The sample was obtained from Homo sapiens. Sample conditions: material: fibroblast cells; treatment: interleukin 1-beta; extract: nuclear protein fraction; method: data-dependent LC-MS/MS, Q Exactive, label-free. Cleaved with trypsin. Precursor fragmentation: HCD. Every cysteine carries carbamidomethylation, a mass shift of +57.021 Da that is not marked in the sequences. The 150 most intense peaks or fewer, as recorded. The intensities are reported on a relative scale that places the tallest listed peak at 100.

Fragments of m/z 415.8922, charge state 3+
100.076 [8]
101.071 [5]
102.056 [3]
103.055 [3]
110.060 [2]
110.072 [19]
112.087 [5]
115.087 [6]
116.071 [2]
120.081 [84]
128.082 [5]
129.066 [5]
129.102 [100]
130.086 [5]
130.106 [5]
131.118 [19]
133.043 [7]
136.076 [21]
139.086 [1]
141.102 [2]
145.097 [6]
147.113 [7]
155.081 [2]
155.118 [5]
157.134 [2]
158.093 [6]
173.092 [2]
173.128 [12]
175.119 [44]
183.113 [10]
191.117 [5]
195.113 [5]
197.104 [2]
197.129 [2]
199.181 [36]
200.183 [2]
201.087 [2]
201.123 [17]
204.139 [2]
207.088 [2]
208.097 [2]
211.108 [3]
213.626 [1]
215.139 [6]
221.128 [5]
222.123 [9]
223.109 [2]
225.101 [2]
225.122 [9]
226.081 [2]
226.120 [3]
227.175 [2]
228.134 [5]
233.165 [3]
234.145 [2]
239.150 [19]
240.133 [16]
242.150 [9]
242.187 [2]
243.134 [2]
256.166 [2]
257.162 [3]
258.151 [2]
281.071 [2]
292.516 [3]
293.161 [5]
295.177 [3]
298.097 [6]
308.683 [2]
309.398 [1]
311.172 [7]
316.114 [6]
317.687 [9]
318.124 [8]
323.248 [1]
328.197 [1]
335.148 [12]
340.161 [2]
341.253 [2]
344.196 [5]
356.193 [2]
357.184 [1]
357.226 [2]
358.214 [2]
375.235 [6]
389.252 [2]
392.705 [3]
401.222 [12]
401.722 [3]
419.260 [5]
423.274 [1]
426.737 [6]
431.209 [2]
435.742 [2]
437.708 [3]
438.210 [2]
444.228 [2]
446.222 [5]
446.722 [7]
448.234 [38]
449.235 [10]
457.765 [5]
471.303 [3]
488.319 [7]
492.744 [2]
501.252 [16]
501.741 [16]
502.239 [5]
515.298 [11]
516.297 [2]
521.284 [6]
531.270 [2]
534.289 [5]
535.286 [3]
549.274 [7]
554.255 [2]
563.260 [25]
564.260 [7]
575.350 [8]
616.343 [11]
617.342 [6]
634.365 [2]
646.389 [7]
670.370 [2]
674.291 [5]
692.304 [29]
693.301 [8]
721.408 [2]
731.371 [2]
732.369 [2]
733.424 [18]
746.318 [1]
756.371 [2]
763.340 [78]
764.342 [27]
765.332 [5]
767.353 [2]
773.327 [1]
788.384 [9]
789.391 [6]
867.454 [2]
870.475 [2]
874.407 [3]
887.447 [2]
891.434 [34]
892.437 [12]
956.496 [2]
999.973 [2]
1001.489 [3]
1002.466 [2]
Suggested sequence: ILQKAEDLCR (confidence 99%)
Mods: only the fixed ones
Theoretical neutral mass: 1244.6547 Da
Explained intensity: 38%
Cleavages seen: 8 of 9
Source protein: Signal recognition particle subunit SRP72 (SRP72, O76094)
Protein's organism: Homo sapiens
Measured neutral mass: 1244.655 Da
Stretches of unproven order: none
Explained peaks:
- 763.340: y6
- 175.119: y1
- 448.234: y3
- 199.181: a2
- 891.434: y7
- 692.304: y5
- 764.342: y6 13C
- 563.260: y4
- 501.741: y8-NH3++
- 892.437: y7 13C
- 335.148: y2
- 449.235: y3 13C
- 693.301: y5 13C
- 318.124: y2-NH3
- 564.260: y4 13C
- 133.043: imm. C(cam)
- 158.093: y1-NH3
- 316.114: internal AED
- 674.291: y5-H2O
- 446.222: y7++
- 112.087: imm. R-NH3
- 502.239: y8-NH3++ 13C
- 101.071: imm. Q
- 874.407: y7-NH3
- 233.165: b4-H2O++
- 102.056: imm. E
- 437.708: y7-NH3++
- 1001.489: y8-H2O
- 227.175: b2
- 431.209: y3-NH3
- 200.183: a2 13C
- 438.210: y7-NH3++ 13C
- 1002.466: y8-NH3
- 746.318: y6-NH3
- 328.197: internal QKA